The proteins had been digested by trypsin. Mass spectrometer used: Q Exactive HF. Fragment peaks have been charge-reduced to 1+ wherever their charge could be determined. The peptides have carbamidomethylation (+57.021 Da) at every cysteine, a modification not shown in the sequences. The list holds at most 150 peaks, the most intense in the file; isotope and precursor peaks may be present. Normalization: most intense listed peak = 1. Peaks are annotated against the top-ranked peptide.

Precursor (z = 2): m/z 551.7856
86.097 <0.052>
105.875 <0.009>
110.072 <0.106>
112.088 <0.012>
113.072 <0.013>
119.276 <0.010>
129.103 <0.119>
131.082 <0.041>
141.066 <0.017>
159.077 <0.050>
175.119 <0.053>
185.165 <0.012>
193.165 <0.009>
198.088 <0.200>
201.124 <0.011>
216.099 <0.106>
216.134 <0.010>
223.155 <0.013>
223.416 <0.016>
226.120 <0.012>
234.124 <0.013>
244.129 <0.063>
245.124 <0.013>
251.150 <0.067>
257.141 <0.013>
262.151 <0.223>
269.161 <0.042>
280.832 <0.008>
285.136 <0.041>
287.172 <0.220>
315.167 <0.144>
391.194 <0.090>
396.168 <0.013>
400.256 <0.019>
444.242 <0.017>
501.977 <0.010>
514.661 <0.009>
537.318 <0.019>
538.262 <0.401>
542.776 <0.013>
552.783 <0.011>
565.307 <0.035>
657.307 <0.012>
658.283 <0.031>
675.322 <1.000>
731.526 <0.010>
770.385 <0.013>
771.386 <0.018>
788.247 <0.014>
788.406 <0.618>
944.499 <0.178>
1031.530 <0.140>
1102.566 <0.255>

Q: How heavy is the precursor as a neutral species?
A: 1101.557 Da, which is the difference m/z − 1.00728 multiplied by 2.

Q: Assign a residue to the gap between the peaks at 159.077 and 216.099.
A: The gap is 57.022, which matches glycine (G), residue mass 57.021.

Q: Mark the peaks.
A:
175.119 y1 +R
262.151 y2 +S
391.194 y3 +E
538.262 y4 +F
675.322 y5 +H
788.406 y6 +L
444.242 y7++ +V
944.499 y8 +G
1031.530 y9 +S
159.077 b2 +AS
216.099 b3 +G
315.167 b4 +V
565.307 b6 +LH
245.124 y2-NH3
657.307 y5-H2O
771.386 y6-NH3
141.066 b2-H2O
198.088 b3-H2O
131.082 a2
287.172 a4
537.318 a6
542.776 precursor-H2O++
1102.566 precursor
223.155 internal-LH-CO
226.120 internal-SGV-H2O
244.129 internal-SGV
251.150 internal-LH
257.141 internal-HF-CO
285.136 internal-HF
86.097 immonium L/I
110.072 immonium H
112.088 immonium R-NH3

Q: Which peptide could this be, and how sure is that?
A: ASGVLHFESR - very strong, 99%

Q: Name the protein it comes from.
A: 6-phosphogluconate dehydrogenase, decarboxylating (VDGE_04413, A0A444S3I9), residues 329 to 338 (not unique: other genes encoding it, 1).

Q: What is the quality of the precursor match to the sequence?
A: Calc. m/z 551.7856, error -0.1 ppm.